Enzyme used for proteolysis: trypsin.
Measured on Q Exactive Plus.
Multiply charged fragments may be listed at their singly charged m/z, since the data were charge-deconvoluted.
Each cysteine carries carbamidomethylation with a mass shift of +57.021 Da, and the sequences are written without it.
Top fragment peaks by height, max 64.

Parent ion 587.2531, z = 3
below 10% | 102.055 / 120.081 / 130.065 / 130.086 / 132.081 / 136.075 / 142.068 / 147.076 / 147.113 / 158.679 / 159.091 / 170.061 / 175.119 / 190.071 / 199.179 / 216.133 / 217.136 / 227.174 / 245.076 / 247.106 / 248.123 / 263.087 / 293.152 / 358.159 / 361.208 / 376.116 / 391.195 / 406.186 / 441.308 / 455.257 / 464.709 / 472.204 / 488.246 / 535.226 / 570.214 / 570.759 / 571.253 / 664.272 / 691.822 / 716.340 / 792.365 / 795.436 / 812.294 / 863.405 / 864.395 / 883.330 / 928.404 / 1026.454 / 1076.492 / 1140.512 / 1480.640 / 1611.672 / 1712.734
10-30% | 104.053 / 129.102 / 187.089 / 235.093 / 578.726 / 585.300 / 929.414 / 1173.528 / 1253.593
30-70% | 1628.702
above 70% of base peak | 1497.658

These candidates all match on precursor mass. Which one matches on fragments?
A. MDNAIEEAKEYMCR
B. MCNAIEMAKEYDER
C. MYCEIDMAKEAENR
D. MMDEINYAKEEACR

D, namely MMDEINYAKEEACR.

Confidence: confident, 99%
Fragment annotation:
102.055,imm. E
104.053,imm. M
136.075,imm. Y
175.119,y1
235.093,a2
245.076,b2-H2O
263.087,b2
358.159,DEI internal
376.116,MDE internal
391.195,INY internal
406.186,y3
472.204,DEIN internal
535.226,y4
570.759,y9^2
664.272,y5
691.822,y11^2
792.365,y6
863.405,y7
1026.454,y8
1140.512,y9
1253.593,y10
1480.640,y12-NH3
1497.658,y12
1611.672,y13-NH3
1628.702,y13